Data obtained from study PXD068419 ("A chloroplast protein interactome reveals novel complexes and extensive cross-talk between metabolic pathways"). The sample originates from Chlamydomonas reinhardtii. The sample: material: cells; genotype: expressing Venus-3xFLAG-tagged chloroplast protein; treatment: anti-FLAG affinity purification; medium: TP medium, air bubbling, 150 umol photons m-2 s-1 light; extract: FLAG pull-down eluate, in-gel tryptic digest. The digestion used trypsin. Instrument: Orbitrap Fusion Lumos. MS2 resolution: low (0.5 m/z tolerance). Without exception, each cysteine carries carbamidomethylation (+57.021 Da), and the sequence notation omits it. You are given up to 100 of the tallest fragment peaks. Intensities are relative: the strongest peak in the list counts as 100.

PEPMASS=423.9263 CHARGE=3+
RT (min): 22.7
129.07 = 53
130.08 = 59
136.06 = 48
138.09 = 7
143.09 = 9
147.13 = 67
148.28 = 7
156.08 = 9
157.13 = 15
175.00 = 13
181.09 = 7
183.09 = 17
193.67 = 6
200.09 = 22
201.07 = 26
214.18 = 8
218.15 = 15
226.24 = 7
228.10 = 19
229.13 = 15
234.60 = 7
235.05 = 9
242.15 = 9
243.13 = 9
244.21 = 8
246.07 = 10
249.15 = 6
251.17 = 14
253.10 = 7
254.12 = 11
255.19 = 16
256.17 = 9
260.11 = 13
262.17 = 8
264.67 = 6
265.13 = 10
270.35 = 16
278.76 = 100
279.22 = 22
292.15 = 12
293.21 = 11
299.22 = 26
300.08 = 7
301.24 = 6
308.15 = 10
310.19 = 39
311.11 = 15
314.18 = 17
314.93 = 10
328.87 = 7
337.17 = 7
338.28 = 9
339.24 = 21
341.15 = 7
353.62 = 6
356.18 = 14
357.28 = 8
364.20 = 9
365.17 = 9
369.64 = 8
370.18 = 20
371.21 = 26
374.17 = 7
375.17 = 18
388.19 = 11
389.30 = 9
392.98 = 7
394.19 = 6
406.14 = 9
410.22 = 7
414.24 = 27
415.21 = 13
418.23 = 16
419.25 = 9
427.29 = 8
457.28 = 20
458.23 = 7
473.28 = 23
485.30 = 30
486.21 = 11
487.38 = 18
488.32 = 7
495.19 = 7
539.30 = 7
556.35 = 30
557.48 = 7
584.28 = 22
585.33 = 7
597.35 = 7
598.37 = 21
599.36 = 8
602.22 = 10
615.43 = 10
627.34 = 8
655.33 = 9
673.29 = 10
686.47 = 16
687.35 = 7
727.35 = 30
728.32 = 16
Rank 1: RKEAVAQVQIK (prob. 99%)
PTMs: none
Calculated monoisotopic mass: 1268.7565 Da
Precursor error: +0.5 ppm
Explained intensity: 24%
Bond coverage: 8 of 10
Precursor neutral mass: 1268.757 Da
Residues whose order the peaks leave open: R1-K2, Q9-I10
Marked peaks: 147.13 -> y1, 130.08 -> y1-NH3, 129.07 -> y1-H2O or a1, 485.30 -> b4, 414.24 -> b3, 584.28 -> b5, 487.38 -> y4, 686.47 -> y6, 486.21 -> b4 isotope, 388.19 -> y3, 615.43 -> y5, 242.15 -> y2-H2O, 655.33 -> b6, 143.09 -> b2^2+, 585.33 -> b5 isotope, 687.35 -> y6 isotope, 488.32 -> y4 isotope